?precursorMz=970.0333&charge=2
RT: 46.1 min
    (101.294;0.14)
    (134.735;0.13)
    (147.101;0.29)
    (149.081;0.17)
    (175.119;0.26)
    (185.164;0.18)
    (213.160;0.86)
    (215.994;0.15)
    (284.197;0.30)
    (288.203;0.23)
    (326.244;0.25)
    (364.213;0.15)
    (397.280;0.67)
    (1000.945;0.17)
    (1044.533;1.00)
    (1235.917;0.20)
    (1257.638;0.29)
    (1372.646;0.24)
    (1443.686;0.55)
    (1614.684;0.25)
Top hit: VLIAVADNVGSNQLQEIR 90%
Cleavages seen: 6 of 17
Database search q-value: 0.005
Residues whose order the peaks leave open: V1-L2, V5-V9, G10-E16
Interpreted peaks: y(1)+ +R = 175.12, y(2)+ +I = 288.20, y(9)+ = 1044.53, b(2)+ +VL = 213.16, b(3)+ +I = 326.24, b(4)+ +A = 397.28, a(2)+ = 185.16, int. IAV = 284.20

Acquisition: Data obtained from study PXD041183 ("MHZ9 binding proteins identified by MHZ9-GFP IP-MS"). The sample was taken from Oryza sativa. Experimental condition: material: etiolated seedlings; treatment: ethylene; dose: 10 μL/L; time: 8 h ethylene, 2-day-old seedlings; extract: GFP-Trap immunoprecipitation. The enzyme used for digestion was trypsin. For these measurements the instrument was Q Exactive.